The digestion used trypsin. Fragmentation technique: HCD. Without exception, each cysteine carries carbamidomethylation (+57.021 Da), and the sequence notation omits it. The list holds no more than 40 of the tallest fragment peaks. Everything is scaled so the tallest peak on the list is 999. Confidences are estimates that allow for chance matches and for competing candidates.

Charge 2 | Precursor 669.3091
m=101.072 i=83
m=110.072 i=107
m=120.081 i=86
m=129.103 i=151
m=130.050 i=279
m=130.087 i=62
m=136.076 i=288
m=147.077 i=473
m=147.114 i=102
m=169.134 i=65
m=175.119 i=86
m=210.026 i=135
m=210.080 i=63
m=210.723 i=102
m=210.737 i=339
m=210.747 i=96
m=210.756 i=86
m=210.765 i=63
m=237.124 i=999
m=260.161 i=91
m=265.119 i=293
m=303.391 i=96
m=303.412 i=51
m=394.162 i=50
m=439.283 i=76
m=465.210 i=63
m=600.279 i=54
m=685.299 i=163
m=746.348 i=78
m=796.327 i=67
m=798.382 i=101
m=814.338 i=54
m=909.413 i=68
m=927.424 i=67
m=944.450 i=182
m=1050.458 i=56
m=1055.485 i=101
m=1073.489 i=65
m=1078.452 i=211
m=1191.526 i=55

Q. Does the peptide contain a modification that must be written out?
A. No, none to report.

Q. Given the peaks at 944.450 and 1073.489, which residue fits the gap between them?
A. Delta = 129.039; match: glutamate (E) (residue mass 129.043).

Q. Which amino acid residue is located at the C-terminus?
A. Glutamine, symbol Q.

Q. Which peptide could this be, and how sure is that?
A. TYEPTHEGYIQ [0.99]

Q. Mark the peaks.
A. 147.077: y1 | 260.161: y2 | 746.348: y6 | 944.450: y8 | 1073.489: y9 | 265.119: b2 | 394.162: b3 | 1078.452: b9 | 1191.526: b10 | 130.050: y1-NH3 | 927.424: y8-NH3 | 1055.485: y9-H2O | 237.124: a2 | 1050.458: a9 | 465.210: int. EPTH | 685.299: int. PTHEGY | 101.072: imm Q | 110.072: imm H | 136.076: imm Y

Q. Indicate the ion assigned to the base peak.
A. Identity of m/z 237.124: a2 - the first 2 residues (TY), charge 1+, minus CO.

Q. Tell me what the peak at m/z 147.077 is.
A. The signal at m/z 147.077 corresponds to y1, namely the last residue (Q), charge 1+.

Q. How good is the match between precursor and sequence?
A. That is an error of +7.5 ppm, since the calculated m/z is 669.3040.